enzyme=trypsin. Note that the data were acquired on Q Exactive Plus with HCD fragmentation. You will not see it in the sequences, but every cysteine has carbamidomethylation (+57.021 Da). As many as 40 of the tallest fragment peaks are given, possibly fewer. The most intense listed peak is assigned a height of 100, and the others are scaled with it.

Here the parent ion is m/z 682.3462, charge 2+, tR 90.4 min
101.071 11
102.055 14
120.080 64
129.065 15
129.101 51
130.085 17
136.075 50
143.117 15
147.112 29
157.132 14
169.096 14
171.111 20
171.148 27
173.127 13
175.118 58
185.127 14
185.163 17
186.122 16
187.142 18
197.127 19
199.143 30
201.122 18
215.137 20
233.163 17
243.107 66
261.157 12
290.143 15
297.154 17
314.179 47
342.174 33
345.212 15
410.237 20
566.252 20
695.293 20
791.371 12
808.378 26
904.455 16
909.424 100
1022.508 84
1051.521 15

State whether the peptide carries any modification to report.
None.

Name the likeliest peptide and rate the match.
1) AGNVITLEFEDR | 0.99

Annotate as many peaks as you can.
101.071 a2; 102.055 imm E; 120.080 imm F; 129.065 b2; 175.118 y1; 187.142 internal-IT-CO; 197.127 internal-IT-H2O; 215.137 internal-IT; 243.107 b3; 290.143 y2; 314.179 a4; 342.174 b4; 566.252 y4; 695.293 y5; 808.378 y6; 909.424 y7; 1022.508 y8

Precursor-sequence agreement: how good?
-0.1 ppm, based on a calculated m/z of 682.3462.

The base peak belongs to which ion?
Peak at m/z 909.424, assigned y7: the last 7 residues (TLEFEDR), charge 1+.

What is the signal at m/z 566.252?
The signal at m/z 566.252 is annotated y4: the last 4 residues (FEDR), charge 1+.